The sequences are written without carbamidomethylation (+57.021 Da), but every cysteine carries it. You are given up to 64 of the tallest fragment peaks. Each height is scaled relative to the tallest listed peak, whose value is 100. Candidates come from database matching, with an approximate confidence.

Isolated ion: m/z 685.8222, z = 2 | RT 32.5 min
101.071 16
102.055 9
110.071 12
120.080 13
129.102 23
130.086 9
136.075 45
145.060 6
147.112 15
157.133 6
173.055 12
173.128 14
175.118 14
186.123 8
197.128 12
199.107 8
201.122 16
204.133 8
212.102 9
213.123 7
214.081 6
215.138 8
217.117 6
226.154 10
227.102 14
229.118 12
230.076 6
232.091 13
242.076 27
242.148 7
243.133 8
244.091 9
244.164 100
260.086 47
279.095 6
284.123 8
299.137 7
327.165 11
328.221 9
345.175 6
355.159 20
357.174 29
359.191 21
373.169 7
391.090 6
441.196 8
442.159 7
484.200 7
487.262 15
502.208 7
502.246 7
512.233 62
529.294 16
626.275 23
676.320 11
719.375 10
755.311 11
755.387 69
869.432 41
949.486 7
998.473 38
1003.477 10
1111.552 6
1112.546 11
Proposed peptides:
  DGSIENPEGIDPK: 0.99
Mods: none
Formula: C57H91N15O24
Monoisotopic mass: 1369.6361 Da
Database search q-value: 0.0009
Protein match: Glutamate dehydrogenase (LOC116298534, A0A6P8ICS6)
Protein positions: 317-329
Stretches of unproven order: D1-G2, P7-E8, G9-I10
Fragment matches:
101.071 16 n/a
102.055 9 immonium E
110.071 12 n/a
120.080 13 n/a
129.102 23 y1-H2O+
130.086 9 y1-NH3+
136.075 45 n/a
145.060 6 a2+
147.112 15 y1+
157.133 6 n/a
173.055 12 b2+
173.128 14 int SI-CO
175.118 14 n/a
186.123 8 n/a
197.128 12 n/a
199.107 8 int PE-CO
201.122 16 int SI
204.133 8 n/a
212.102 9 int NP
213.123 7 n/a
214.081 6 n/a
215.138 8 int IE-CO
217.117 6 n/a
226.154 10 y2-H2O+
227.102 14 int PE
229.118 12 int ID
230.076 6 n/a
232.091 13 a3+
242.076 27 b3-H2O+
242.148 7 n/a
243.133 8 int IE
244.091 9 int EN
244.164 100 y2+
260.086 47 b3+
279.095 6 n/a
284.123 8 int PEG
299.137 7 n/a
327.165 11 n/a
328.221 9 n/a
345.175 6 a4+
355.159 20 b4-H2O+
357.174 29 int IEN
359.191 21 y3+
373.169 7 b4+
391.090 6 n/a
441.196 8 n/a
442.159 7 n/a
484.200 7 b5-H2O+
487.262 15 n/a
502.208 7 b5+
502.246 7 n/a
512.233 62 int PEGID
529.294 16 y5+
626.275 23 n/a
676.320 11 n/a
719.375 10 n/a
755.311 11 n/a
755.387 69 y7+
869.432 41 y8+
949.486 7 n/a
998.473 38 y9+
1003.477 10 n/a
1111.552 6 y10+
1112.546 11 n/a

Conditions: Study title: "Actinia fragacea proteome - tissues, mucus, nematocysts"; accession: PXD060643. Species: Actinia fragacea. Experimental condition: extract: SDT buffer protein extract, trypsin digest. Enzyme: trypsin. For these measurements the instrument was Q Exactive HF and fragmentation was done by HCD.